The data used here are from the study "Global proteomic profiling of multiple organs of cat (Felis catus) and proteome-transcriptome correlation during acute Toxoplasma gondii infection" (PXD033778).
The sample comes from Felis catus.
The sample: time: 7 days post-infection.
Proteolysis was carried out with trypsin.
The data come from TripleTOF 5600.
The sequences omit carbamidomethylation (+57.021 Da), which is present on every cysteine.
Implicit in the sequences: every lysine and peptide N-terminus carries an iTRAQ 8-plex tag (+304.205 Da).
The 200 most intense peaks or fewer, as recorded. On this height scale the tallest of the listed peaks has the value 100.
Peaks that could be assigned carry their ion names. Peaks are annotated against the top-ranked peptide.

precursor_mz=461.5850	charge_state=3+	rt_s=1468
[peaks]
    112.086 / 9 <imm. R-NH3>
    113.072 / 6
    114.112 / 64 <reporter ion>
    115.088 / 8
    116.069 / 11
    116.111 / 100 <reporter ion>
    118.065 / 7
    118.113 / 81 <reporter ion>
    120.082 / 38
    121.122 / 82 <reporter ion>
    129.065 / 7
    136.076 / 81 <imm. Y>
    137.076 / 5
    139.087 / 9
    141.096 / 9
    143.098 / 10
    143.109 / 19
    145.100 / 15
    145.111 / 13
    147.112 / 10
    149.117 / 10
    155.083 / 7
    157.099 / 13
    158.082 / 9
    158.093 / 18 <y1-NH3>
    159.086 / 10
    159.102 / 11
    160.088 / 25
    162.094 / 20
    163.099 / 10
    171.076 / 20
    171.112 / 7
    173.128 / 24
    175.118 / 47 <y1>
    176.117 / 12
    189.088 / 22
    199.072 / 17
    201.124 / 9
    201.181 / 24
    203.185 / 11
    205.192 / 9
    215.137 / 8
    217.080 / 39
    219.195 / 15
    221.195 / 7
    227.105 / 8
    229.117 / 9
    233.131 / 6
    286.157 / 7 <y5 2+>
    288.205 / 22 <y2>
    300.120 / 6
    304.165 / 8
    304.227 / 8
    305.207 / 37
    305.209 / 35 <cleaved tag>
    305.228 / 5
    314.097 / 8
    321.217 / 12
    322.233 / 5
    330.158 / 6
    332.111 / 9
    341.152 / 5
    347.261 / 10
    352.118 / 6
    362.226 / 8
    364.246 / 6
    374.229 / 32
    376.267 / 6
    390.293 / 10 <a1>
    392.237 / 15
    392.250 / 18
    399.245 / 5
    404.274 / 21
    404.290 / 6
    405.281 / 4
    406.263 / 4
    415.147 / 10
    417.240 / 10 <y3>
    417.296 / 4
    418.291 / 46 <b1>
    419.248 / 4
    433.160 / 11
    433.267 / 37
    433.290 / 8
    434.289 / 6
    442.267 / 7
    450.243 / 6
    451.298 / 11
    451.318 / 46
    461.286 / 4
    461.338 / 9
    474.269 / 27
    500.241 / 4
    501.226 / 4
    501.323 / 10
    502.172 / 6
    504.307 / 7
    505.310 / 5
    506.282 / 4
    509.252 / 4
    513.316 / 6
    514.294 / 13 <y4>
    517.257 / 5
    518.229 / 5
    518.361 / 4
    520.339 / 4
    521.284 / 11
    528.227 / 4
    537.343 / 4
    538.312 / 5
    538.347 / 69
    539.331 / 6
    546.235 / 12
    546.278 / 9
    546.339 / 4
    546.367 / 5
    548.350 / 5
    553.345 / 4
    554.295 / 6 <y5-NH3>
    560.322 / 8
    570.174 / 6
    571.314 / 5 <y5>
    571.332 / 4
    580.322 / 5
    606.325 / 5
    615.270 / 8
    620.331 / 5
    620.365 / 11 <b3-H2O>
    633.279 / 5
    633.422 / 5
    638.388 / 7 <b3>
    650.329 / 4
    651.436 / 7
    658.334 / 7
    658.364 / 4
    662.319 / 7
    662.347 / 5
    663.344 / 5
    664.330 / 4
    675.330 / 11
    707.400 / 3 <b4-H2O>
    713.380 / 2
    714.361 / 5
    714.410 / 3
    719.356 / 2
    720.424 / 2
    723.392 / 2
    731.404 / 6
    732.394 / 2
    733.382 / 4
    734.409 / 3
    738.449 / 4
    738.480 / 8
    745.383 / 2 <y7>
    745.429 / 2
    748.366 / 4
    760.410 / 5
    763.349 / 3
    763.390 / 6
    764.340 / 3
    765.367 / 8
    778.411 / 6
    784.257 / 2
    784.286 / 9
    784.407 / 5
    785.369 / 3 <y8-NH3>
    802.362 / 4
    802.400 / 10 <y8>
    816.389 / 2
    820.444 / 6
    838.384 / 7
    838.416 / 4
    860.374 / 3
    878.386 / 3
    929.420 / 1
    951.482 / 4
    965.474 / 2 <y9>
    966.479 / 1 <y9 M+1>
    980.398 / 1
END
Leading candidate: LYGSSGPELR
Assignment confidence: 0.99
Error: -12.8 ppm; Protein match: Formin homology 2 domain containing 1 (FHOD1, A0ABI7W7X1); Residues: 127-136; Order not shown by the fragments: none